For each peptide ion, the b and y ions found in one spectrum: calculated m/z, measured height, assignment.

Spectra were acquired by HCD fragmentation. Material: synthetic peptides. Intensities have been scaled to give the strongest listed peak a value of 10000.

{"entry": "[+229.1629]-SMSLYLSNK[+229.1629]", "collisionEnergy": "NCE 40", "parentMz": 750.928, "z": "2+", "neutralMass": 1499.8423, "mass_to_charge": [317.202, 376.276, 448.243, 490.319, 535.275, 577.351, 648.359, 690.435, 811.422, 853.498, 924.506, 966.582, 1011.538, 1053.614, 1125.581, 1184.655], "rel_int": [7202, 4600, 4800, 3101, 10000, 5801, 8101, 3201, 6499, 2200, 1899, 600, 700, 600, 400, 400], "annotation": ["b1", "y1", "b2", "y2", "b3", "y3", "b4", "y4", "b5", "y5", "b6", "y6", "b7", "y7", "b8", "y8"]}

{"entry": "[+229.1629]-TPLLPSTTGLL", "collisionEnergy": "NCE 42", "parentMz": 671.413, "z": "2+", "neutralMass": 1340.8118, "mass_to_charge": [132.102, 245.186, 331.218, 428.271, 541.355, 654.439, 838.524, 939.571, 1097.640], "rel_int": [200, 400, 2600, 100, 5400, 10000, 600, 200, 300], "annotation": ["y1", "y2", "b1", "b2", "b3", "b4", "b6", "b7", "b9"]}

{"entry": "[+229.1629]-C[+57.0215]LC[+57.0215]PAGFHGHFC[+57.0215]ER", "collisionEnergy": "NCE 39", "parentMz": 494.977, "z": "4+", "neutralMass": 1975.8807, "mass_to_charge": [175.119, 304.162, 374.663, 390.201, 403.174, 438.865, 464.192, 471.704, 503.285, 545.238, 573.749, 609.267, 611.261, 657.793, 663.316, 748.320, 805.341, 942.400, 1146.490, 1217.527], "rel_int": [1600, 300, 400, 10000, 400, 100, 800, 2800, 5400, 300, 1400, 1400, 1500, 1801, 1500, 1400, 3999, 1300, 200, 100], "annotation": ["y1", "y2", "y5²⁺", "b1", "y6²⁺", "y11³⁺", "y3", "y7²⁺", "b2", "y8²⁺", "y9²⁺", "y10²⁺", "y4", "y11²⁺", "b3", "y5", "y6", "y7", "y9", "y10"]}

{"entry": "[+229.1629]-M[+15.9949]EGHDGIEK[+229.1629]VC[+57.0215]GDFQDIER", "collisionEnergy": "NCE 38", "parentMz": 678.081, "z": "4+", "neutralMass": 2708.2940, "mass_to_charge": [175.119, 304.162, 350.668, 377.206, 404.203, 408.181, 417.246, 436.692, 491.259, 493.234, 506.248, 524.281, 532.273, 557.755, 563.270, 570.243, 577.625, 613.315, 634.975, 660.331, 683.997, 700.329, 716.351, 735.358, 736.384, 765.026, 785.919, 798.406, 807.400, 862.927, 872.377, 919.469, 922.427, 947.980, 951.958, 979.448, 1005.494, 1139.479, 1203.577, 1238.547], "rel_int": [6602, 1400, 4199, 900, 500, 9800, 8901, 10000, 4199, 1200, 2300, 1500, 3701, 1700, 4399, 200, 600, 300, 1600, 2600, 200, 600, 500, 400, 800, 400, 300, 3999, 5898, 7798, 300, 1899, 800, 7002, 500, 3501, 5400, 3501, 400, 1300], "annotation": ["y1", "y2", "b4²⁺", "b1", "y6²⁺", "b5²⁺", "y3", "b6²⁺", "b9³⁺", "b7²⁺", "b2", "b10³⁺", "y4", "b8²⁺", "b3", "y9²⁺", "b11³⁺", "y13³⁺", "b13³⁺", "y5", "b14³⁺", "b4", "y16³⁺", "y17³⁺", "b9²⁺", "b16³⁺", "b10²⁺", "y11²⁺", "y6", "y12²⁺", "b6", "y13²⁺", "y7", "y14²⁺", "b13²⁺", "y8", "y15²⁺", "y9", "b17²⁺", "y10"]}

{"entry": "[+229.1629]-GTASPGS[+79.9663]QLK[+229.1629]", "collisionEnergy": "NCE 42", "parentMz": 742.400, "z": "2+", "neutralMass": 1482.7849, "mass_to_charge": [287.192, 376.276, 388.239, 459.276, 489.360, 546.308, 617.418, 700.383], "rel_int": [2900, 8999, 5400, 6001, 2700, 10000, 1700, 1500], "annotation": ["b1", "y1", "b2", "b3", "y2", "b4", "y3", "b6"]}

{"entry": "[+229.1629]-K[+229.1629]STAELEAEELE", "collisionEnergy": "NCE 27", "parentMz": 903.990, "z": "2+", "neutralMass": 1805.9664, "mass_to_charge": [148.060, 261.145, 544.839, 587.428, 609.361, 644.879, 709.401, 773.922, 830.464, 846.545, 975.588, 1088.672, 1217.714, 1288.751, 1417.794, 1546.836], "rel_int": [300, 600, 700, 200, 2500, 2100, 4600, 10000, 3501, 200, 300, 300, 400, 300, 200, 100], "annotation": ["y1", "y2", "b6²⁺", "b1", "b7²⁺", "b8²⁺", "b9²⁺", "b10²⁺", "b11²⁺", "b4", "b5", "b6", "b7", "b8", "b9", "b10"]}

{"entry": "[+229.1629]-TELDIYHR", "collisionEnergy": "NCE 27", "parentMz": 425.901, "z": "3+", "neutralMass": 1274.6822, "mass_to_charge": [156.593, 175.119, 238.124, 294.666, 312.178, 331.218, 352.180, 408.722, 460.260, 475.241, 573.345, 588.325, 688.371, 703.352, 801.456, 816.436, 964.519], "rel_int": [500, 1400, 1600, 2100, 3701, 400, 700, 400, 5400, 8799, 2100, 2500, 10000, 2000, 1600, 100, 200], "annotation": ["y2²⁺", "y1", "y3²⁺", "y4²⁺", "y2", "b1", "y5²⁺", "y6²⁺", "b2", "y3", "b3", "y4", "b4", "y5", "b5", "y6", "b6"]}

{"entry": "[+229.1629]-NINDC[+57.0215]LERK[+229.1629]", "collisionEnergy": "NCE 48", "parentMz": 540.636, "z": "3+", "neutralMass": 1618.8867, "mass_to_charge": [266.692, 331.213, 344.213, 376.276, 387.755, 457.297, 467.771, 525.284, 532.377, 571.340, 582.306, 622.816, 638.848, 686.367, 846.398, 934.534, 959.482, 1088.524, 1163.604], "rel_int": [1400, 200, 10000, 5801, 300, 3999, 2700, 200, 300, 2600, 400, 200, 200, 6099, 1200, 300, 200, 300, 200], "annotation": ["y2²⁺", "y3²⁺", "b1", "y1", "y4²⁺", "b2", "y5²⁺", "y6²⁺", "y2", "b3", "y7²⁺", "b8²⁺", "y8²⁺", "b4", "b5", "y5", "b6", "b7", "y7"]}

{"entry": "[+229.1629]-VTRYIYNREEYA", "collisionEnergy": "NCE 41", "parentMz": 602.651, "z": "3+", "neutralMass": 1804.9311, "mass_to_charge": [253.118, 293.697, 329.239, 375.229, 430.286, 431.771, 513.303, 570.324, 667.305, 739.357, 781.348, 862.535, 944.411, 1057.495, 1139.641, 1220.558], "rel_int": [2693, 5771, 4358, 1025, 2693, 2563, 3206, 4231, 1282, 1025, 3718, 513, 10000, 4358, 1025, 5259], "annotation": ["y2", "b3²⁺", "b1", "b4²⁺", "b2", "b5²⁺", "b6²⁺", "b7²⁺", "y5", "y11²⁺", "y6", "b5", "y7", "y8", "b7", "y9"]}

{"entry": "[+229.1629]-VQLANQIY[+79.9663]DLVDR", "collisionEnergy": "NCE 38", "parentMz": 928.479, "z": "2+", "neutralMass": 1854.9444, "mass_to_charge": [175.119, 290.146, 329.239, 389.214, 457.297, 502.298, 570.381, 617.325, 641.418, 755.461, 860.355, 883.520, 996.604, 1286.578, 1354.661, 1399.662], "rel_int": [10000, 1700, 7500, 800, 7100, 6899, 4299, 1000, 3501, 2000, 1000, 3000, 1100, 1100, 1000, 1500], "annotation": ["y1", "y2", "b1", "y3", "b2", "y4", "b3", "y5", "b4", "b5", "y6", "b6", "b7", "y10", "b9", "y11"]}

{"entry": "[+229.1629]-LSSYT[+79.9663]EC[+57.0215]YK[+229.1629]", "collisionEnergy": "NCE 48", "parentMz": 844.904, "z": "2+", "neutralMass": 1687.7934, "mass_to_charge": [343.254, 376.276, 430.286, 517.318, 539.339, 680.382, 699.370, 828.412], "rel_int": [10000, 5298, 7100, 4700, 1801, 1500, 1899, 600], "annotation": ["b1", "y1", "b2", "b3", "y2", "b4", "y3", "y4"]}

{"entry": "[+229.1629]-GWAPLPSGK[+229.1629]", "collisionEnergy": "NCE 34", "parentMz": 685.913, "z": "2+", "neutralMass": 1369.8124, "mass_to_charge": [287.192, 309.195, 376.276, 414.263, 433.297, 449.782, 473.271, 520.329, 544.308, 617.382, 641.361, 730.466, 754.445, 827.519, 898.556, 938.530, 995.551, 1084.635], "rel_int": [2400, 500, 800, 100, 1100, 100, 5801, 500, 8599, 10000, 1000, 800, 3201, 7202, 1899, 200, 100, 200], "annotation": ["b1", "y4²⁺", "y1", "y6²⁺", "y2", "y7²⁺", "b2", "y3", "b3", "y4", "b4", "y5", "b5", "y6", "y7", "b7", "b8", "y8"]}

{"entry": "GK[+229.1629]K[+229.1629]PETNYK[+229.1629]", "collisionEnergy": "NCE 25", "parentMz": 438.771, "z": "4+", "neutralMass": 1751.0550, "mass_to_charge": [208.147, 270.173, 333.551, 367.234, 376.276, 386.776, 405.248, 415.287, 459.603, 490.766, 499.824, 539.339, 550.347, 607.369, 653.382, 754.430], "rel_int": [400, 600, 600, 1300, 7202, 10000, 1300, 700, 800, 400, 2800, 4900, 2200, 2400, 1500, 700], "annotation": ["b2²⁺", "y2²⁺", "b5³⁺", "b6³⁺", "y1", "b3²⁺", "b7³⁺", "b2", "b8³⁺", "y6²⁺", "b5²⁺", "y2", "b6²⁺", "b7²⁺", "y3", "y4"]}